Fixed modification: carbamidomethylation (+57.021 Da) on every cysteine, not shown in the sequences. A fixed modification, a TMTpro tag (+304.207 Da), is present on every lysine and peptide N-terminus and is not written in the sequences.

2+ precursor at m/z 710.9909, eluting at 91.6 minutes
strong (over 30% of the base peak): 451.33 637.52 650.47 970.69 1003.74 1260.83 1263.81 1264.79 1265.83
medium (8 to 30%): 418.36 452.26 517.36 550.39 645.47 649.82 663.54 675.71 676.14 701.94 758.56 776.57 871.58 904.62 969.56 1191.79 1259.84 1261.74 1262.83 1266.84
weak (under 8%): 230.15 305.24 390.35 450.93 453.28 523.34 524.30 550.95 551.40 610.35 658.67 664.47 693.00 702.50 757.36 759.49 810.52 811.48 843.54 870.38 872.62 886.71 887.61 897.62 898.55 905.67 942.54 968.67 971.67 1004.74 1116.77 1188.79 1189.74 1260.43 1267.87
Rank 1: IVQLLVK
Confidence: 99%
Modifications: only the fixed ones
Precursor error: -0.1 ppm
Share of listed intensity explained: 42%
Protein: Leucine-responsive regulatory protein, regulator for leucine (Or lrp) regulon and high-affinity branched-chain amino acid transport system (KY5_1167c, A0A291Q3W3)
Species: Streptomyces formicae
Measured neutral mass: 1419.967 Da
Specificity: one end was not made by the enzyme
Residues the ladder does not order: none
Marked peaks: 390.35 = a1 | 418.36 = b1 | 451.33 = y1 | 452.26 = y1 isotope | 517.36 = b2 | 550.39 = y2 | 645.47 = b3 | 663.54 = y3 | 664.47 = y3 isotope | 701.94 = precursor-H2O^2+ | 758.56 = b4 | 776.57 = y4 | 843.54 = a5 | 871.58 = b5 | 872.62 = b5 isotope | 886.71 = y5-H2O | 887.61 = y5-NH3 | 904.62 = y5 | 905.67 = y5 isotope | 970.69 = b6 | 971.67 = b6 isotope | 1003.74 = y6 | 1004.74 = y6 isotope

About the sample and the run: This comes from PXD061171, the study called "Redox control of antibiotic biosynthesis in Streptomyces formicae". Sampled organism(s): Streptomyces formicae. The sample: material: whole-cell biomass; medium: SFM agar; time: 5 days growth. Proteins were digested with trypsin. These are CID spectra acquired on Orbitrap Eclipse. Fragment masses are of low resolution, good to about 0.5 m/z.